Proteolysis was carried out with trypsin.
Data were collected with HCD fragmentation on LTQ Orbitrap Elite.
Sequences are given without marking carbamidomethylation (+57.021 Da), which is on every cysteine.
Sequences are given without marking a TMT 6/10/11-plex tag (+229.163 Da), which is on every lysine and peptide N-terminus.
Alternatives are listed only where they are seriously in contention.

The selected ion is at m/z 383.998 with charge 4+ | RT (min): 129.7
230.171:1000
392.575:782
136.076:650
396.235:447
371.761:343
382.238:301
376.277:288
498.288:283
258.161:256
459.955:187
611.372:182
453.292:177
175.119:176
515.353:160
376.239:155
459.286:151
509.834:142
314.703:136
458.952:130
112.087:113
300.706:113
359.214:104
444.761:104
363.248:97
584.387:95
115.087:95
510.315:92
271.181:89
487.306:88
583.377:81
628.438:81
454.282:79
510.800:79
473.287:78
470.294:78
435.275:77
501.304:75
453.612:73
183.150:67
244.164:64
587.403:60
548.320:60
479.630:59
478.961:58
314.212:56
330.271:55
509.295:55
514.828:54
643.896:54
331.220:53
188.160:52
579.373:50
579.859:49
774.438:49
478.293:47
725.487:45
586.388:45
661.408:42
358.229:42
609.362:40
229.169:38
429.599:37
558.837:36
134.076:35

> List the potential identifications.
ERLYPLRK 0.99

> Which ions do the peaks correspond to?
376.277 = y1, 371.761 = y4 2+, 453.292 = y5 2+, 509.834 = y6 2+, 359.214 = b1, 258.161 = b2 2+, 314.703 = b3 2+, 396.235 = b4 2+, 444.761 = b5 2+, 501.304 = b6 2+, 515.353 = y2-NH3, 628.438 = y3-NH3, 725.487 = y4-NH3, 363.248 = y4-NH3 2+, 579.373 = y7-NH3 2+, 498.288 = b2-NH3, 611.372 = b3-NH3, 774.438 = b4-NH3, 331.220 = a1, 112.087 = immonium R-NH3, 136.076 = immonium Y, 230.171 = tag ion

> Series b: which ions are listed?
b1, b2, b3, b4, b5 and b6.